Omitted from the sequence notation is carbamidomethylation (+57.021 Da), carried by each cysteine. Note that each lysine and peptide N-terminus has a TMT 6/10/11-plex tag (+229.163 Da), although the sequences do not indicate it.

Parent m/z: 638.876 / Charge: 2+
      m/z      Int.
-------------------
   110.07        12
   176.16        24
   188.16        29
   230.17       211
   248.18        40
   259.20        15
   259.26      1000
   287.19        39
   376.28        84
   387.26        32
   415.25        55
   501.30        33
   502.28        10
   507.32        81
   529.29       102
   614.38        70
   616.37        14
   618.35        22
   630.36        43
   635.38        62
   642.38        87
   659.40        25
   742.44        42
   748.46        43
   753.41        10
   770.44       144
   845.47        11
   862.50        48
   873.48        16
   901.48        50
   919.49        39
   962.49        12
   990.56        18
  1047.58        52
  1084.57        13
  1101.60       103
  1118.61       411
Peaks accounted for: 376.28 = y1 +K, 507.32 = y2 +M, 635.38 = y3 +Q, 748.46 = y4 +L, 862.50 = y5 +N, 990.56 = y6 +Q, 287.19 = b1 +G, 415.25 = b2 +Q, 529.29 = b3 +N, 642.38 = b4 +L, 770.44 = b5 +Q, 901.48 = b6 +M, 618.35 = y3-17, 845.47 = y5-17, 753.41 = b5-17, 259.20 = a1, 387.26 = a2, 501.30 = a3, 614.38 = a4, 742.44 = a5, 873.48 = a6, 630.36 = precursor-17^2, 230.17 = whole tag
Shortlist:
- GQNLQMK [high]
Monoisotopic mass: 1275.7375 Da
Matched intensity: 43%
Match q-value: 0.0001
Residues whose order the peaks leave open: none

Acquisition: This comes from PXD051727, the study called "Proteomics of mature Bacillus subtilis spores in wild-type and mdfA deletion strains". Species sampled: Bacillus subtilis PY79. Conditions of this sample: strain: PY79; material: mature spores; extract: high pH reversed-phase peptide fraction; fraction: 5. For digestion, trypsin was used. Measurements were performed with Orbitrap Fusion as the instrument.